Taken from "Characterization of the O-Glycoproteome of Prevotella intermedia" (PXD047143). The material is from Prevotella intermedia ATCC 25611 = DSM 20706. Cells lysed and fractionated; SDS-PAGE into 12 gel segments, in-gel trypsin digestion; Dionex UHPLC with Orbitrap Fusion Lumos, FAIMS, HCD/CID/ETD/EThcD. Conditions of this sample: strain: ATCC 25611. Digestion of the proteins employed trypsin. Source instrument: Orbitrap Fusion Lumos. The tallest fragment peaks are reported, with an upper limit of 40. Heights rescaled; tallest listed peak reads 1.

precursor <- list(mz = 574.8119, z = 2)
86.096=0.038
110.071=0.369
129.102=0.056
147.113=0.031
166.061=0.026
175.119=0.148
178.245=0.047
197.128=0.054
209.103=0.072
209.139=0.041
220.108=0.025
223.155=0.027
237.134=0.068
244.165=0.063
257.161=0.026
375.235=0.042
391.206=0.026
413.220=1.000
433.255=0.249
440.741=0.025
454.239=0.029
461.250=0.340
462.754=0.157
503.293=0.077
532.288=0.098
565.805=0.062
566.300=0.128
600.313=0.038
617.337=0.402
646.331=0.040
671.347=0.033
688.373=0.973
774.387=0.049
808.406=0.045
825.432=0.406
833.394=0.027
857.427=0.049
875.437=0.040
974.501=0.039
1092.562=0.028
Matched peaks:
mz,ion
175.12,y1 +R
375.24,y3 +TV
503.29,y4 +Q
617.34,y5 +N
688.37,y6 +A
825.43,y7 +H
413.22,y7^2
462.75,y8^2 +V
461.25,b4
532.29,b5 +A
646.33,b6 +N
774.39,b7 +Q
875.44,b8 +T
974.50,b9 +V
257.16,y2-17
600.31,y5-17
671.35,y6-17
808.41,y7-17
454.24,y8-17^2
857.43,b8-18
197.13,a2
433.26,a4
565.81,precursor-18^2
566.30,precursor-17^2
209.10,internal-HA
209.14,internal-VH-28
237.13,internal-VH
86.10,Imm-L/I
110.07,Imm-H
Candidate: [Gln->pyro-Glu]-QIVHANQTVR (prob. 99%)
PTMs: cyclisation to pyroglutamate on the N-terminus
Elemental formula: C49H81N17O15
Error: -0.5 ppm